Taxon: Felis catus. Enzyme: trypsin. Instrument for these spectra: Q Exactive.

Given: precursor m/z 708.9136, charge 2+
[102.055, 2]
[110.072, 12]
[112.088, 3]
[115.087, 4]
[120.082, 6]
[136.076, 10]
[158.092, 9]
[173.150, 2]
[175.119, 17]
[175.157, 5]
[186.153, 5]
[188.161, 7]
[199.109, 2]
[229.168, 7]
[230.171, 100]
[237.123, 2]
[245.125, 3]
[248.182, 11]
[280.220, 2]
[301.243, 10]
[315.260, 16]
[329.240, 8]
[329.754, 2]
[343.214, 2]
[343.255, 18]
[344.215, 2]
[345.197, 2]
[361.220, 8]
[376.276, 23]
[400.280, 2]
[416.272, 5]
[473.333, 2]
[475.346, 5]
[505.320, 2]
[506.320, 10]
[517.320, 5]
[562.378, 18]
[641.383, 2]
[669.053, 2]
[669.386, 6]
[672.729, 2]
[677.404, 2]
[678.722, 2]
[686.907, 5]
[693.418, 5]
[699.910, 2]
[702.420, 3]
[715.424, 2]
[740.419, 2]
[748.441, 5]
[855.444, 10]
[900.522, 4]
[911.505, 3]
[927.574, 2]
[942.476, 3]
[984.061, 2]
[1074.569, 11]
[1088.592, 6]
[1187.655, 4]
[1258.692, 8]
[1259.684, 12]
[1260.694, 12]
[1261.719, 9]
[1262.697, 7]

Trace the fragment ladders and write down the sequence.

Precursor m/z 708.9136, charge 2+, neutral mass 1415.813 Da.

y series, read from the C-terminus, beginning at water plus a proton (19.018):
y1 376.276: +357.258 = K(+229.16)
y2 475.346: +99.070 = V
y3 562.378: +87.032 = S
y4 677.404: +115.026 = D
y5 748.441: +71.037 = A
y6 911.505: +163.064 = Y
y7 1074.569: +163.064 = Y
Delta (MH+ - last y): 342.25 = L/I with the terminal +229.16

b ions in order from the N-terminus, measured from a proton (1.007):
b1 343.255: +342.248 = L/I with the terminal +229.16
b2 506.320: +163.065 = Y
b3 669.386: +163.066 = Y
b4 740.419: +71.033 = A
b5 855.444: +115.025 = D
b6 942.476: +87.032 = S
Mass difference, last b ion to MH+ minus H2O: 456.33 = tentatively K(+229.16) + V, order unknown

The peptide assignment is [TMT6plex]-IYYADSVK[TMT6plex], for which the calculated mass is 1415.807 Da. These steps cannot tell L from I.

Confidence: 99%
Annotated peaks: y1 at 376.276; y2 at 475.346; y3 at 562.378; y4 at 677.404; y5 at 748.441; y6 at 911.505; y7 at 1074.569; b1 at 343.255; b2 at 506.320; b3 at 669.386; b4 at 740.419; b5 at 855.444; b6 at 942.476; a1 at 315.260; a3 at 641.383; prec-H2O²⁺ at 699.910; Y immonium at 136.076; cleaved tag at 230.171